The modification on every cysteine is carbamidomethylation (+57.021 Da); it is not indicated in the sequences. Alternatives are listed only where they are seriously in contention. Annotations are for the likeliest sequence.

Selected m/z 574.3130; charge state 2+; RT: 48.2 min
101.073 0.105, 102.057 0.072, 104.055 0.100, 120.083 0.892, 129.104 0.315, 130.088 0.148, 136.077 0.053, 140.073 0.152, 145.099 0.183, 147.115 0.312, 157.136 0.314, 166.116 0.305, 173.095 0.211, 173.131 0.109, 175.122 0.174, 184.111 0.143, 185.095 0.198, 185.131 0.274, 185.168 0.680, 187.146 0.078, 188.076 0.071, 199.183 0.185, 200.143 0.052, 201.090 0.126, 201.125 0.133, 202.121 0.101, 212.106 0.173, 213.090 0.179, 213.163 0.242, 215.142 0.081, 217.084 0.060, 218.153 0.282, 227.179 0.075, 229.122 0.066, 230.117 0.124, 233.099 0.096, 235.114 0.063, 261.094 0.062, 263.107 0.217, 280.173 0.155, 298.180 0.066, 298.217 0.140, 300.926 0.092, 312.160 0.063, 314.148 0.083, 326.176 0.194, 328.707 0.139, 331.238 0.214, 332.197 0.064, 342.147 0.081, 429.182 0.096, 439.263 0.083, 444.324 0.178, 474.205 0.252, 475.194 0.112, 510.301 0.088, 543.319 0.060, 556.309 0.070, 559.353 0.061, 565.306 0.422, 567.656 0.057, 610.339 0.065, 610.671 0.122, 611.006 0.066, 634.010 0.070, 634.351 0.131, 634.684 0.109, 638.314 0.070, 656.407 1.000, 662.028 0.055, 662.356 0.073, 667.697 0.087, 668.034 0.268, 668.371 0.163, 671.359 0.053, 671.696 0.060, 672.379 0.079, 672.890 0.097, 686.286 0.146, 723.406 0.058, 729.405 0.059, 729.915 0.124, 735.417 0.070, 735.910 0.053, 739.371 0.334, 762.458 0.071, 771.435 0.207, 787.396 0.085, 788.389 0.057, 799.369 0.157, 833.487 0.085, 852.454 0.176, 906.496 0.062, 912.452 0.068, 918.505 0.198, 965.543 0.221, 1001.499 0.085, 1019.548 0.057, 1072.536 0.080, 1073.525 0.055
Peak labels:
m/z 147.115: y1
m/z 218.153: y2
m/z 331.238: y3
m/z 444.324: y4
m/z 559.353: y5
m/z 656.407: y6
m/z 328.707: y6++
m/z 771.435: y7
m/z 918.505: y8
m/z 1019.548: y9
m/z 230.117: b2
m/z 1001.499: b9
m/z 129.104: y1-H2O
m/z 130.088: y1-NH3
m/z 200.143: y2-H2O
m/z 201.125: y2-NH3
m/z 212.106: b2-H2O
m/z 213.090: b2-NH3
m/z 474.205: b4-H2O
m/z 686.286: b6-H2O
m/z 799.369: b7-H2O
m/z 912.452: b8-H2O
m/z 101.073: a1
m/z 202.121: a2
m/z 565.306: precursor-H2O++
m/z 298.217: int. ILA
m/z 326.176: int. PDI
m/z 439.263: int. PDIL
m/z 510.301: int. PDILA
m/z 120.083: imm. F
Interpretation: QTFDPDILAK
Confidence in the match: firm, 99%
Theoretical neutral mass: 1146.5921 Da
Bond coverage: 9 of 9
From protein: Probable endonuclease 4 (nfo, A0A1D2KD27)
Species: Brochothrix thermosphacta
Order not shown by the fragments: none

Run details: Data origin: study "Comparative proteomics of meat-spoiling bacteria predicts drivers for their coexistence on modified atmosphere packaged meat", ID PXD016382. Sample details: material: bacterial cells; medium: meat simulation medium; time: exponential growth phase. Cleaved with trypsin. Instrument = Q Exactive HF-X; fragmentation = HCD.